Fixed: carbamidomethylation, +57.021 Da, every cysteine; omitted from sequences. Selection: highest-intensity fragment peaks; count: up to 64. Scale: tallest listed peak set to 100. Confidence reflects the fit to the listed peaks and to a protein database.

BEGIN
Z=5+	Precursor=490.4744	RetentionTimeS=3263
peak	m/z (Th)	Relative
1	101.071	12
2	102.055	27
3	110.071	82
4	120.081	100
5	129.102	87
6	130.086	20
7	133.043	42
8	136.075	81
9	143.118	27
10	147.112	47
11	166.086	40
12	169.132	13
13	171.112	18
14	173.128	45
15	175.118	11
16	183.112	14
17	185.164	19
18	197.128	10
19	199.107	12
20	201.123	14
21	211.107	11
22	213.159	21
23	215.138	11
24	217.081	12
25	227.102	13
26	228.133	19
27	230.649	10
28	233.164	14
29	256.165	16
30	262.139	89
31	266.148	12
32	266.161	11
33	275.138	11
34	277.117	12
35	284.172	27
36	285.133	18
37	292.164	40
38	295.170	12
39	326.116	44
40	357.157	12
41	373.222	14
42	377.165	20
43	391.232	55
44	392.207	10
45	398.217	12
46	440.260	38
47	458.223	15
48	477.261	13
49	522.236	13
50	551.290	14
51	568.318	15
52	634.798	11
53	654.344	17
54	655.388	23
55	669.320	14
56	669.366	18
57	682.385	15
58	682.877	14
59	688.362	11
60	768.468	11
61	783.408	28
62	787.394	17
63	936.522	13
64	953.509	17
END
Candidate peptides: {"YKVPEALFHPTVLGLNTQGVHK": "99%"}
Matched intensity: 67%
Protein: Actin-like (LOC116303049, A0A6P8IPH7)
Position in protein: 228-249
Measured neutral mass: 2447.336 Da
Residues the ladder does not order: Y1-K2, P4-A6, L7-H9, P10-L13, G14-L15, G19-V20
Annotation: immonium Q at 101.071, immonium E at 102.055, immonium H at 110.071, immonium F at 120.081, y1-H2O at 129.102, y1-NH3 at 130.086, immonium Y at 136.075, int LG-CO at 143.118, y1 at 147.112, int VP-CO at 169.132, int LG at 171.112, int TV-CO at 173.128, int TV-H2O at 183.112, int VL-CO at 185.164, int VP at 197.128, int PT at 199.107, int TV at 201.123, int VL at 213.159, int PE at 227.102, int LN at 228.133, y2-H2O at 266.161, b2-NH3 at 275.138, y2 at 284.172, int FH at 285.133, b2 at 292.164, b3-H2O at 373.222, b3 at 391.232, y7^2+ at 392.207, int LFH at 398.217, y4 at 440.260, y9^2+ at 477.261, y5-NH3 at 551.290, y5 at 568.318, y6 at 669.366, y13^2+ at 682.385, b6 at 688.362, y7 at 783.408, y9 at 953.509

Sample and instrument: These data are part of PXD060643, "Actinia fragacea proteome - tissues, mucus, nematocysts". Sample: Actinia fragacea. The sample: material: nematocysts; extract: SDT buffer protein extract, trypsin digest. Peptides were generated by digestion with trypsin. Spectra from Q Exactive HF.